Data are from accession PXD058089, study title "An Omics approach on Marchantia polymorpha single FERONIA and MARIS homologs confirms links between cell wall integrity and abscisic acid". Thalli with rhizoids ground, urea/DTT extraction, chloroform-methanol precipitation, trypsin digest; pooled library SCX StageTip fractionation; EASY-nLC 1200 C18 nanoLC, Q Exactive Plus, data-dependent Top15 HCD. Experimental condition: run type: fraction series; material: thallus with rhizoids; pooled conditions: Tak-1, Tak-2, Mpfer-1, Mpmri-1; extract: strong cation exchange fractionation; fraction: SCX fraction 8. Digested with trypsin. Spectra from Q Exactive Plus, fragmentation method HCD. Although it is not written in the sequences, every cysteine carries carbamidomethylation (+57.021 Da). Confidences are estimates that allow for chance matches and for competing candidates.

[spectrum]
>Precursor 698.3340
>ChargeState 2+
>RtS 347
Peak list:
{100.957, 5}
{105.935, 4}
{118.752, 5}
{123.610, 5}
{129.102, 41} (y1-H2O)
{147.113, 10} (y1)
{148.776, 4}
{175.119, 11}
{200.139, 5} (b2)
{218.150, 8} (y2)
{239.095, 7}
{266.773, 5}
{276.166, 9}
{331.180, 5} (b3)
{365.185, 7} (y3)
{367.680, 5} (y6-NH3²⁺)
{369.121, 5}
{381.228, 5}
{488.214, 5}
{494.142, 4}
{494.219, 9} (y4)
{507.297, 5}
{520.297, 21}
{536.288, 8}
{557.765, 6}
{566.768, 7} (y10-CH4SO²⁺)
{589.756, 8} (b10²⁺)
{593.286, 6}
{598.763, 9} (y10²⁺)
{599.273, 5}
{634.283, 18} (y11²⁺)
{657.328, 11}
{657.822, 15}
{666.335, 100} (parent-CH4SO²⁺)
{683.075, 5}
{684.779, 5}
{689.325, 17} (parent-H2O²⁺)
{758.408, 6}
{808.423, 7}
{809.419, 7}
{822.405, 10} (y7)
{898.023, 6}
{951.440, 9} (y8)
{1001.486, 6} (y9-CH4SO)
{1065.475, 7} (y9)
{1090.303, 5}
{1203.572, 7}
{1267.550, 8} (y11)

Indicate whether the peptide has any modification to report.
Yes, it has oxidation on M10.

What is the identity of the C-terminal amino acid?
K = lysine.

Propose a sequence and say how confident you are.
KAMNEAEKEM[Oxidation]AK
ID confidence: confident
Close rivals: none

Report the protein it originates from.
Uncharacterized protein (AXG93_2269s1110, A0A176VIP7), residues 70 to 81.

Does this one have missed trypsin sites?
The count is 2, after K1 and K8.